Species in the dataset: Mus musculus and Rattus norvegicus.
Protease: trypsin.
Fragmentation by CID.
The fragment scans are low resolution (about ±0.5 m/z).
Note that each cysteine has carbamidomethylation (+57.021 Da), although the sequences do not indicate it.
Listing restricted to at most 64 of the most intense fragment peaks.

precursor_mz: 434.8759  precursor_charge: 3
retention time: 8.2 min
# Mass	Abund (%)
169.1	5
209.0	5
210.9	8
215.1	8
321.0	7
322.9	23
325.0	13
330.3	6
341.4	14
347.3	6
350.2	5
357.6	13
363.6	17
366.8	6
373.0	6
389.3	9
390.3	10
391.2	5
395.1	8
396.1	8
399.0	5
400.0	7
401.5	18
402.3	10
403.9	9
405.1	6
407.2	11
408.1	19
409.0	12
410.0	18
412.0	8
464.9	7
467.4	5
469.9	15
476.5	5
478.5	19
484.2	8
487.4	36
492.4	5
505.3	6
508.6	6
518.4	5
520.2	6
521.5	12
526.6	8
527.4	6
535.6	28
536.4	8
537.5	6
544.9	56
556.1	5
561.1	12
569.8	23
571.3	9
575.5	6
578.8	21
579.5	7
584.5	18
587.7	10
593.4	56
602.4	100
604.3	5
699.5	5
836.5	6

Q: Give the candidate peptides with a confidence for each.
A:
* VDDHHQSHLSK: 99%

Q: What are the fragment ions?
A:
215.1	b2
341.4	y6-18(2+)
347.3	y3
350.2	y6(2+)
366.8	b6(2+)
410.0	b7(2+) or y7-18(2+)
469.9	b8-18(2+)
478.5	b8(2+) or y8-18(2+)
484.2	y4
487.4	y8(2+)
535.6	b9(2+)
544.9	y9(2+)
569.8	b10-18(2+)
571.3	y5
578.8	b10(2+)
593.4	y10-18(2+)
602.4	y10(2+)
604.3	b5
699.5	y6
836.5	y7

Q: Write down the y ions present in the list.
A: y3, y4, y5, y6, y7, y8, y9 and y10.

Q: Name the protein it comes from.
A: Disks large-associated protein 2 (Dlgap2, Q8BJ42, Mus musculus), residues 266 to 276.

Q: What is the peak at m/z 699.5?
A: That's y6 at m/z 699.5, in other words the last 6 residues (QSHLSK), charge 1+.

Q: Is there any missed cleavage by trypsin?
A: No.